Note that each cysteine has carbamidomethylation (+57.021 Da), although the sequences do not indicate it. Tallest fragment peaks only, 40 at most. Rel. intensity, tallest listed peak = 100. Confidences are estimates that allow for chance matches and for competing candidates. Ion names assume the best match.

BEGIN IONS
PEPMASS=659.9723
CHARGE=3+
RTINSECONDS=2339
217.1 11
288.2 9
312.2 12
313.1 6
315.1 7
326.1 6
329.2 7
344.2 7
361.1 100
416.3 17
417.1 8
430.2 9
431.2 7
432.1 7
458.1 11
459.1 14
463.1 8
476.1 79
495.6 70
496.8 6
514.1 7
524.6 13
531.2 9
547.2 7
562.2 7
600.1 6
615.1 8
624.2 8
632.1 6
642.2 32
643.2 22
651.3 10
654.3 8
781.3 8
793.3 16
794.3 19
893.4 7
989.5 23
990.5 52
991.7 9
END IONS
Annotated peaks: y4 = 463.1 | y5 = 562.2 | b2 = 288.2 | b10^2 = 531.2 | b3-H2O = 430.2
What it could be:
1. TWCGAAVDAEQNLVSNDK (confidence 60%)
Measured neutral mass: 1976.895 Da

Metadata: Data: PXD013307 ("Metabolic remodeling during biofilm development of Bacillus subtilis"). The material is from Bacillus subtilis subsp. subtilis NCIB 3610 = ATCC 6051 = DSM 10. Sample details: strain: NCIB 3610; material: pellicle biofilm cells; time: 28 h. Digestion of the proteins employed trypsin. These are HCD spectra. Low-resolution MS/MS; allow 0.5 m/z on fragment masses.